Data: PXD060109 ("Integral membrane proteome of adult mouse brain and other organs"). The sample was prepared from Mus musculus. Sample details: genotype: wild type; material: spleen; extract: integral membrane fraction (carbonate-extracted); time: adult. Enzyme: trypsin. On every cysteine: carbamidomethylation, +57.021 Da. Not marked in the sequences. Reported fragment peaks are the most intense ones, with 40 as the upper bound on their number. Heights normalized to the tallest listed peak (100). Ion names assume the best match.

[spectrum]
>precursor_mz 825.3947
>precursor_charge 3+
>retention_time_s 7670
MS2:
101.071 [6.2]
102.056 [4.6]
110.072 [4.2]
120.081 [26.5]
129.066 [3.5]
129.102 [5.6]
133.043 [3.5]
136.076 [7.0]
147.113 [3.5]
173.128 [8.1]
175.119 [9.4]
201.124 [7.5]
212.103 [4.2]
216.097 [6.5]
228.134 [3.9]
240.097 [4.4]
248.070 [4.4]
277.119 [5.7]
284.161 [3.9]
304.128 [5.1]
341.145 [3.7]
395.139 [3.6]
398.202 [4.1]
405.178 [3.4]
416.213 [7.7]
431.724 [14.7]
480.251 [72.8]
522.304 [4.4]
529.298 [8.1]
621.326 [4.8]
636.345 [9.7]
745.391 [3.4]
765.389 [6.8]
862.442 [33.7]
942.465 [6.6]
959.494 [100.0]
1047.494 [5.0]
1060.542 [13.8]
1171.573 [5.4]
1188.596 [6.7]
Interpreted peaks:
175.12,y(1)
522.30,y(4)
636.35,y(5)
765.39,y(6)
862.44,y(7)
431.72,y(7)++
959.49,y(8)
480.25,y(8)++
1060.54,y(9)
1188.60,y(10)
201.12,b(2)
416.21,b(4)
529.30,b(5)
942.47,y(8)-NH3
1171.57,y(10)-NH3
284.16,b(3)-H2O
398.20,b(4)-H2O
745.39,b(7)-H2O
173.13,a(2)
216.10,internal TN
228.13,internal NL
248.07,internal SC
277.12,internal FE
341.15,internal PEN
395.14,internal FSC
405.18,internal FEQ
101.07,imm. Q
102.06,imm. E
120.08,imm. F
133.04,imm. C(cam)
Interpretation: LSTNLSFSCFEQTPPENSFLR (firm)
Modified residues: only the fixed ones
Calculated mass: 2473.1584 Da
Share of listed intensity explained: 89%
Cleavages seen: 11 of 20
Protein: Protein 4.2 (Epb42, P49222)
Protein positions: 543-563
Taxon: Mus musculus
Observed mass: 2473.162 Da
Order taken from the database: L1-S2, T3-N4, S6-E11, S18-L20